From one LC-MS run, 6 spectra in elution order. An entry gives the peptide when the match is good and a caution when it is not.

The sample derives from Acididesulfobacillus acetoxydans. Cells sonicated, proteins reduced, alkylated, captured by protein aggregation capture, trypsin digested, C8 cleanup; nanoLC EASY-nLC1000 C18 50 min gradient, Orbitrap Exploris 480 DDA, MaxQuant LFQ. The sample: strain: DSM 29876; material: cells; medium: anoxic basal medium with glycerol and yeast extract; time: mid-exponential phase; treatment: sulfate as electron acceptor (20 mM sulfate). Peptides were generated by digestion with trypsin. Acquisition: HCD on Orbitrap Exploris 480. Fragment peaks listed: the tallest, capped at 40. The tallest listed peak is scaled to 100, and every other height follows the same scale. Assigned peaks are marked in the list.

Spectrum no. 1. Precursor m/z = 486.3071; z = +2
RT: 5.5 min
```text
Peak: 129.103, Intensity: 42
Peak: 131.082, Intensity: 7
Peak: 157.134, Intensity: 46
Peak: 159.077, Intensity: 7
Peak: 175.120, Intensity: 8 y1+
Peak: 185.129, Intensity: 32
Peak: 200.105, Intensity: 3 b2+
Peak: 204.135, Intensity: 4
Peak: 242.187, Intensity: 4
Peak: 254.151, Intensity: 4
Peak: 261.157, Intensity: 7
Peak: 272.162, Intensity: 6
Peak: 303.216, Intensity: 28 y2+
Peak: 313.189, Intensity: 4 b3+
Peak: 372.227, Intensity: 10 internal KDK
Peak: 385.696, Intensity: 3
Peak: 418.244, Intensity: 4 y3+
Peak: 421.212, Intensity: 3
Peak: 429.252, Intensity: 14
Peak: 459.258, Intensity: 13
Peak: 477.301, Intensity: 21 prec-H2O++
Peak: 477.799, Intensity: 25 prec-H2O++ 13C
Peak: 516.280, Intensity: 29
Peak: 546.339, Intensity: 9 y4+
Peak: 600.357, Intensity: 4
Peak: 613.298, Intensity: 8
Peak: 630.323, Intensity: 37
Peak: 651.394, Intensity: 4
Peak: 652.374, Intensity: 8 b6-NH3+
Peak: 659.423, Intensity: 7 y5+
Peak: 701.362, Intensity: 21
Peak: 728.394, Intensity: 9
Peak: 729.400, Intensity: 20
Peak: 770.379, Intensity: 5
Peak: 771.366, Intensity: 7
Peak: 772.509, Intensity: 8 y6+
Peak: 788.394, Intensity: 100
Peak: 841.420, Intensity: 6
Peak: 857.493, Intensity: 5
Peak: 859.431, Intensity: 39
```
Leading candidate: QALIKDKR
Probability correct: 0.99
Further peaks fit a co-eluting peptide: LASANGPTGGK/2 at m/z 486.76, with 185.129 b2+, 204.135 y2+, 261.157 y3+, 272.162 b3+, 459.258 y5+, 516.280 y6+, 630.323 y7+, 701.362 y8+, 788.394 y9+, 859.431 y10+

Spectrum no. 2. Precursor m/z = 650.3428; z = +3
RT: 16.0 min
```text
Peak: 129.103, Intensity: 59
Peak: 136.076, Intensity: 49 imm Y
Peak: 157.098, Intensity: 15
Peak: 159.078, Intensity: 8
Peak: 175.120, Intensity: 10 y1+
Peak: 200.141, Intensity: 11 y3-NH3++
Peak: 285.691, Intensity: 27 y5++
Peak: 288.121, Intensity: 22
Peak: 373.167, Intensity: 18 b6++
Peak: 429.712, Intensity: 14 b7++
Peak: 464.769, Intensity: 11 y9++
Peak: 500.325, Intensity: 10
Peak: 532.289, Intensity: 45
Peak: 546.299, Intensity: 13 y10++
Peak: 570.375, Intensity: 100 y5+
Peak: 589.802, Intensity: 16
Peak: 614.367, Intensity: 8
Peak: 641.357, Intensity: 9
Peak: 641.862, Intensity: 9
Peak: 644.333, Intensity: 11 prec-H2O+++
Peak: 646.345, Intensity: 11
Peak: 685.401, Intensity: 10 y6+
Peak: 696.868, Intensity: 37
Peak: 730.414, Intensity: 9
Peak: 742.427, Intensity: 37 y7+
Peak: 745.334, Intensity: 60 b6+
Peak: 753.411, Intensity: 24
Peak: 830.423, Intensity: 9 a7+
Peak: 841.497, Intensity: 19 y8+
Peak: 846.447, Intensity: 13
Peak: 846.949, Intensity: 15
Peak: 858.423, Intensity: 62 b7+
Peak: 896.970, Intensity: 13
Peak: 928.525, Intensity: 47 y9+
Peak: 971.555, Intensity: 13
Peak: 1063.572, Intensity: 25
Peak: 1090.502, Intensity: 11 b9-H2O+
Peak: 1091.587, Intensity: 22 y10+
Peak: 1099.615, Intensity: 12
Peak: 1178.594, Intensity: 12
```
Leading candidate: M(+15.99)RPTENIYSVGDPGKIR
Probability correct: 0.99
Further peaks fit a co-eluting peptide: GVTGEITIDPNTHNPQKK/3 at m/z 650.34, with 157.098 b2+, 500.325 y4+, 614.367 y5+, 1063.572 y9+, 1178.594 y10+

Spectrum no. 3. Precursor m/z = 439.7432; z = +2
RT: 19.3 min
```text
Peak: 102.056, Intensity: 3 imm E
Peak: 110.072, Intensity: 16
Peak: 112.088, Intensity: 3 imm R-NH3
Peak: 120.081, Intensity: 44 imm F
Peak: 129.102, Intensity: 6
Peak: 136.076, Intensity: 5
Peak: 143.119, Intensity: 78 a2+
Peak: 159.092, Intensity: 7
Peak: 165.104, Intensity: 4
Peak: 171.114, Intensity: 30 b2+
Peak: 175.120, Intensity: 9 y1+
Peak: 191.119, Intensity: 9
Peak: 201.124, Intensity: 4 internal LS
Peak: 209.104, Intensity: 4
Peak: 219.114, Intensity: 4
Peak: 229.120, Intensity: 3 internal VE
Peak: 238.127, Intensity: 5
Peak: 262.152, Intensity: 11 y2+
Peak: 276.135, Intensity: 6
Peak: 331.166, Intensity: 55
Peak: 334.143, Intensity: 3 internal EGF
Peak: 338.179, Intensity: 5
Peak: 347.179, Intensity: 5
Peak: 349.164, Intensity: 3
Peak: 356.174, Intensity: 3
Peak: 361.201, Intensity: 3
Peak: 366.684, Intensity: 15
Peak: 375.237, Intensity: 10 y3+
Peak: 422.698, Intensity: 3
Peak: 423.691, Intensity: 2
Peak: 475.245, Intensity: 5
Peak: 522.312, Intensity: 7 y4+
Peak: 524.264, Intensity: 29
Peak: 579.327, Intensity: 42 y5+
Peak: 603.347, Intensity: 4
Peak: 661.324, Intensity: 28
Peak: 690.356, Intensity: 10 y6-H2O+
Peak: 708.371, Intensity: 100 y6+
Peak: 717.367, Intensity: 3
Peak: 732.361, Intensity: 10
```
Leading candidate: AVEGFLSR
Probability correct: 0.99

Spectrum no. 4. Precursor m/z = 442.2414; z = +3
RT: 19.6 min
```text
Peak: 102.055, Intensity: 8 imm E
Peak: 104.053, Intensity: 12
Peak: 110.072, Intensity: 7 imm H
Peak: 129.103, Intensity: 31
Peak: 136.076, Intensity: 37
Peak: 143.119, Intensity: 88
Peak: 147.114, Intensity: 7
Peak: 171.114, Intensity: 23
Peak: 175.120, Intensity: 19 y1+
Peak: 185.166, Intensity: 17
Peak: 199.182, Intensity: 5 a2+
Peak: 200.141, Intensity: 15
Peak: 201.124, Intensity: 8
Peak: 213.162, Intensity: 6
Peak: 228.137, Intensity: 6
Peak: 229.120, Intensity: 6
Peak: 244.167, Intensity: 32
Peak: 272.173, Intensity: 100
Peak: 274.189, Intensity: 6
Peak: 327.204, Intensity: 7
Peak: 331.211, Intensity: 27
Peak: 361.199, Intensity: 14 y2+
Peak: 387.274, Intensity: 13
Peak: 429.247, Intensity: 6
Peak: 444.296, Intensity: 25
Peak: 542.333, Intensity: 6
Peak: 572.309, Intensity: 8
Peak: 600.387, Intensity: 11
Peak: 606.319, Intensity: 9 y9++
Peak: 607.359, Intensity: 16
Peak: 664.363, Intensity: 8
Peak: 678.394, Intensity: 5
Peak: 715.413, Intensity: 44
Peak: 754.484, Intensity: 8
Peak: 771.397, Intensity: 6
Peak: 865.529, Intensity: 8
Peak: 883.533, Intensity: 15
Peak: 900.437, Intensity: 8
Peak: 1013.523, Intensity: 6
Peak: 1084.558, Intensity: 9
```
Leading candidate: ILDLEHKDWR
Probability correct: 0.90
Further peaks fit a co-eluting peptide: MKEMQAYIGVR/3 at m/z 442.56, with 274.189 y2+, 331.211 y3+, 444.296 y4+, 607.359 y5+, 678.394 y6+

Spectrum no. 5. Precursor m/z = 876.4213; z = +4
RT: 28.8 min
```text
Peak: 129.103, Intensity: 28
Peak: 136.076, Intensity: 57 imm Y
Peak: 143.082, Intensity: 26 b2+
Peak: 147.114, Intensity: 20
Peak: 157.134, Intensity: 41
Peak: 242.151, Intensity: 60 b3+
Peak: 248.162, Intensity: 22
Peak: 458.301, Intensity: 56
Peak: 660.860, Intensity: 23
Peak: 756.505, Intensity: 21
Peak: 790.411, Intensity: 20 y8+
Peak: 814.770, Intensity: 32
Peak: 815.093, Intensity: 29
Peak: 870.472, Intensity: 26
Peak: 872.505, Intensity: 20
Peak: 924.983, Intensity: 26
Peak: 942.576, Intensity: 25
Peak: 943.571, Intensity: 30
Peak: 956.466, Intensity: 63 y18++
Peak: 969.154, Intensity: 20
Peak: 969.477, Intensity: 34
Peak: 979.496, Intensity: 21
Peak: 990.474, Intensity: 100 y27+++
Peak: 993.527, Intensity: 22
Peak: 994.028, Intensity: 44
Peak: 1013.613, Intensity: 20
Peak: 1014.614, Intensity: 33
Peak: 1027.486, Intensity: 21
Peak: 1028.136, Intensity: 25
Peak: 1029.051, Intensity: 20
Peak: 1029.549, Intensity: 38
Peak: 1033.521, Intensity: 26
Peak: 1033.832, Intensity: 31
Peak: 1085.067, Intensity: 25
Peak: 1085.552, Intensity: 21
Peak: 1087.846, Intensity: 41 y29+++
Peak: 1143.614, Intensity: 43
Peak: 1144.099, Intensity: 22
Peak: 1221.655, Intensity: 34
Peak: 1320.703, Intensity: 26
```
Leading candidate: AAVYEPEMWDAKSLPYDTAEM(+15.99)GLKGSPTSVSR
Probability correct: 0.60

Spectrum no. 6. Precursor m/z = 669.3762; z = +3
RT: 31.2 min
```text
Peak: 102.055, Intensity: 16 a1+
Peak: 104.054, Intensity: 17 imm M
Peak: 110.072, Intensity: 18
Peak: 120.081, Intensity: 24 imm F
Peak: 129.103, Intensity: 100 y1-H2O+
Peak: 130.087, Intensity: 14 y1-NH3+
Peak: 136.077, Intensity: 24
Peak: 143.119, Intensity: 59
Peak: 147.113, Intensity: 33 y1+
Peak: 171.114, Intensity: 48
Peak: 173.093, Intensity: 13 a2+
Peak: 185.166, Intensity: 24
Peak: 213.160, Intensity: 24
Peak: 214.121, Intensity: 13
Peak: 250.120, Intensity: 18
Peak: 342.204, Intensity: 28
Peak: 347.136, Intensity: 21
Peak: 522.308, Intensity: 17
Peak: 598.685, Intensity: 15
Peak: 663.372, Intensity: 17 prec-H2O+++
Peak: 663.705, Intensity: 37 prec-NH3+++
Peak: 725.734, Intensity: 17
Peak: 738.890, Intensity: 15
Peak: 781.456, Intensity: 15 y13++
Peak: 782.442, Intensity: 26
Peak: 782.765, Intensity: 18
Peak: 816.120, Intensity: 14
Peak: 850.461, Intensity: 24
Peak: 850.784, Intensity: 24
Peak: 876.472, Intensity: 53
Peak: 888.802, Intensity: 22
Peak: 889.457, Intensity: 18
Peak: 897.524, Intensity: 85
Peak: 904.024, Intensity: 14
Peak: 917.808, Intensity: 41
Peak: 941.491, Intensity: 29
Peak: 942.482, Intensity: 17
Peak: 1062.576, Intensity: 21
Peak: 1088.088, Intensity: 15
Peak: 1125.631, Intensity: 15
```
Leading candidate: EAMLNKDVEFIKELAKK
Probability correct: 0.60